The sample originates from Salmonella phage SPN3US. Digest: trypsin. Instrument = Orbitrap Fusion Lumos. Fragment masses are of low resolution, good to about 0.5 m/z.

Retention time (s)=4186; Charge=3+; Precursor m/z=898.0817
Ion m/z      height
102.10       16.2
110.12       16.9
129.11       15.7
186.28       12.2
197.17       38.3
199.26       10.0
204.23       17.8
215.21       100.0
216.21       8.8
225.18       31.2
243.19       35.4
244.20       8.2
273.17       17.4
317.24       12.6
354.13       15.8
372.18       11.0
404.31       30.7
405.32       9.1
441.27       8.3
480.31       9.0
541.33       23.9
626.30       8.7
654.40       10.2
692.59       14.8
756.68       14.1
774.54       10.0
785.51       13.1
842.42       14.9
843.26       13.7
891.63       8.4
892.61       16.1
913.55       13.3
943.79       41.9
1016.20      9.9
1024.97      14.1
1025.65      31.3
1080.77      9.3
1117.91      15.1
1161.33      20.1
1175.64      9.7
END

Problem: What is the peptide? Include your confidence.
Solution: ELESGQYSDGDKHAFDQMLHSLGK, 99%

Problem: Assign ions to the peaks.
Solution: a1 102.10, imm. H 110.12, y1-18 129.11, y2 204.23, a2 215.21, b2-18 225.18, b2 243.19, y3 317.24, b3-18 354.13, b3 372.18, y4 404.31, y4 M+1 405.32, b4-18 441.27, y5 541.33, b6-18 626.30, y6 654.40, y12^2+ 692.59, y13^2+ 756.68, y21^3+ 774.54, y7 785.51, y15^2+ 842.42, y8 913.55, y17^2+ 943.79, y18-18^2+ 1016.20, y18^2+ 1024.97, y20^2+ 1117.91, y21^2+ 1161.33, y10 1175.64